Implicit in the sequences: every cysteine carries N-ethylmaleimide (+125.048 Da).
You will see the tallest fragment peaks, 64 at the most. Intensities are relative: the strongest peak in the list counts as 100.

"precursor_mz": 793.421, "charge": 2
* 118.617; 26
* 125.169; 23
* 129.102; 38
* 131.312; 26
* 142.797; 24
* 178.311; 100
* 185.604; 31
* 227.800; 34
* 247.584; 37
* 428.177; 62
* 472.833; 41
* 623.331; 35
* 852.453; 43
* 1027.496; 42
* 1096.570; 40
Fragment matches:
m/z 852.453: y8
m/z 1096.570: y10 +PF
m/z 129.102: y1-H2O
Hits:
* KPYTPFPPAQQPSK 0.60
* none of these 0.40
Measured neutral mass: 1584.827 Da

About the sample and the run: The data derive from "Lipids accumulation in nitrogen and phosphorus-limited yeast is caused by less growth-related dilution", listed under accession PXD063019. Species listed for the study: Yarrowia lipolytica and Rhodotorula toruloides. The sample: strain: IFO0880; material: cells; method: label-free data-dependent acquisition, Orbitrap Fusion Lumos. The sample was digested using trypsin. Frag. method: HCD.